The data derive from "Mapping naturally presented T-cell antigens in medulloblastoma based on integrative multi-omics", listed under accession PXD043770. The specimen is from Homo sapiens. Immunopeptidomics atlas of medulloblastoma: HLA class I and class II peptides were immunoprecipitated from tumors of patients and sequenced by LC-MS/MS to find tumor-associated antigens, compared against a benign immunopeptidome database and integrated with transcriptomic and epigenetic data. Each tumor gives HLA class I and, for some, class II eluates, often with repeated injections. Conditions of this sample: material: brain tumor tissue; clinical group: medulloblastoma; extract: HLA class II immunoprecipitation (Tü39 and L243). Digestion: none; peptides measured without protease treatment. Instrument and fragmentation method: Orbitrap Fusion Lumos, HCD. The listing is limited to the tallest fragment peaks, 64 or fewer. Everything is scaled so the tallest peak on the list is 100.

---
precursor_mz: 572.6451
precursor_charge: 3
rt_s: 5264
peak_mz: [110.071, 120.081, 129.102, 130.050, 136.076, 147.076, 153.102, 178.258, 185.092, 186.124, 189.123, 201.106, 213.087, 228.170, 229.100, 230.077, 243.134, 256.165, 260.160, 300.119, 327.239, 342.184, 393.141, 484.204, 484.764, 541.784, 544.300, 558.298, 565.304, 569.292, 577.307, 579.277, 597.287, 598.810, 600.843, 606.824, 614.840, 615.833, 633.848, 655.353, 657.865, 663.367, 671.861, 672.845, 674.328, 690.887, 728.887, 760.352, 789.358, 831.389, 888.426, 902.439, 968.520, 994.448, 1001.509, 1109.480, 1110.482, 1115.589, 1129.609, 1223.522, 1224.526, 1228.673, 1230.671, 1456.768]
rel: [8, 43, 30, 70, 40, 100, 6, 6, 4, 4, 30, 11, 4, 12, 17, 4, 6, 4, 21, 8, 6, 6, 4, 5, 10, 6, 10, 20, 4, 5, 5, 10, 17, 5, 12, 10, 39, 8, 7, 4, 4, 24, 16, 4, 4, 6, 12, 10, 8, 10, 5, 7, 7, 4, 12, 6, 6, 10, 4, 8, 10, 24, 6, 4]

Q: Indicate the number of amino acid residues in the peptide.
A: Its length is 14 residues.

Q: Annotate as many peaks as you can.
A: 110.071 Imm-H, 120.081 Imm-F, 130.050 y1-NH3, 147.076 y1, 201.106 internal PM-CO, 228.170 b2, 229.100 internal PM, 243.134 y2-NH3, 260.160 y2, 327.239 b3, 342.184 internal LPM, 484.764 b8^2+, 558.298 b9^2+, 614.840 b10^2+, 663.367 b11^2+, 728.887 b12^2+, 968.520 b8, 1115.589 b9, 1228.673 b10, 1456.768 b12

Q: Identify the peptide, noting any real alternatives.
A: {"VKVLDFEHFLPMLQ": "99%"}